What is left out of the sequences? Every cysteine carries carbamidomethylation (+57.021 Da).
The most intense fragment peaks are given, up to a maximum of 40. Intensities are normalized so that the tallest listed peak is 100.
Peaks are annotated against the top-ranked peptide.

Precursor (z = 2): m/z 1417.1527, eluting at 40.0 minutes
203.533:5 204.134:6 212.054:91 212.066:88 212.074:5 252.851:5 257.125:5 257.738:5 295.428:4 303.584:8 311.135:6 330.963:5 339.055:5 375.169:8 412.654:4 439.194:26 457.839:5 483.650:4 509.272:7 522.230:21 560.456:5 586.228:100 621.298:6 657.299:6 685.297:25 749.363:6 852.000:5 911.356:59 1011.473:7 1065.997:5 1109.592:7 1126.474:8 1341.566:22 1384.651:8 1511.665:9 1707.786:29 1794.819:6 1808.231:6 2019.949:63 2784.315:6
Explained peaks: y2 at 204.134, y8 at 911.356, y10 at 1126.474, y12 at 1341.566, y14 at 1511.665, y16 at 1707.786, y17 at 1794.819, y19 at 2019.949, y20-NH3++ at 1065.997, b3-NH3 at 311.135, b4-NH3 at 439.194
Likeliest peptide: QAQQMVQPQSPVAVSQSKPGCYDN[Deamidated]GK
Probability correct: 90%
Mods: deamidation on N24
Molecular formula: C118H189N35O42S2
Cleavages seen: 8 of 25
Protein match: Fibronectin (FN1, P02751)
Residues: 32-57
Organism: Homo sapiens

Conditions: Biological source: Homo sapiens. Sample details: strain: primary adipose-derived stem cells; medium: StemPro E8 serum- and albumin-free medium; time: 24 h preconditioning; method: nanoUPLC C18 reversed phase, Q Exactive Plus, positive mode, label-free. Proteins were cut into peptides with trypsin. The technique used to fragment the peptides was HCD.